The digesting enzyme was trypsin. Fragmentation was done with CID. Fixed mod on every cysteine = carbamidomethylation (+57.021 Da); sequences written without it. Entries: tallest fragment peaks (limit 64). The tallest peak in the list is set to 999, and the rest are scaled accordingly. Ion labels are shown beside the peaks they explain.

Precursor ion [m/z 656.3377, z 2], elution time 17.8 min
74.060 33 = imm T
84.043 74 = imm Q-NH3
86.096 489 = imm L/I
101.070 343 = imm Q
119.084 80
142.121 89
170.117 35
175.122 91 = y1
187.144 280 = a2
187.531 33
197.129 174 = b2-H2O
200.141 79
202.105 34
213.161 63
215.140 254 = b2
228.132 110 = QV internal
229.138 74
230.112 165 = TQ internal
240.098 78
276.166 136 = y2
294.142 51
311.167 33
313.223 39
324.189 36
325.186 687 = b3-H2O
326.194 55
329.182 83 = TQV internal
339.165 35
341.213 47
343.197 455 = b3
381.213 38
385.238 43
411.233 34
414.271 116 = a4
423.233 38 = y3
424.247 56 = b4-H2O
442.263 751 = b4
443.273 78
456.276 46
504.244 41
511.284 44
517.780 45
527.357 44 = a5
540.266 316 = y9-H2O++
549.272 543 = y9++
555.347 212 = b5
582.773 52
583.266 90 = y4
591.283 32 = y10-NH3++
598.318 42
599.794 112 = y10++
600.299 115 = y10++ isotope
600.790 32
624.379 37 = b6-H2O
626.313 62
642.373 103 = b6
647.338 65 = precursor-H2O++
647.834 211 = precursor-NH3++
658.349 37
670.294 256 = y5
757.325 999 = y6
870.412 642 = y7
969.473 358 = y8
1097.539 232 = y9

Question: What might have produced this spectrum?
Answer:
1. ITQVISSCFTR, probability 99%

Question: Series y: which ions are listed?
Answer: y1, y2, y3, y4, y5, y6, y7, y8, y9 and y10.

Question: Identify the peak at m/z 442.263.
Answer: The annotation at m/z 442.263 is b4, which stands for the first 4 residues (ITQV), charge 1+.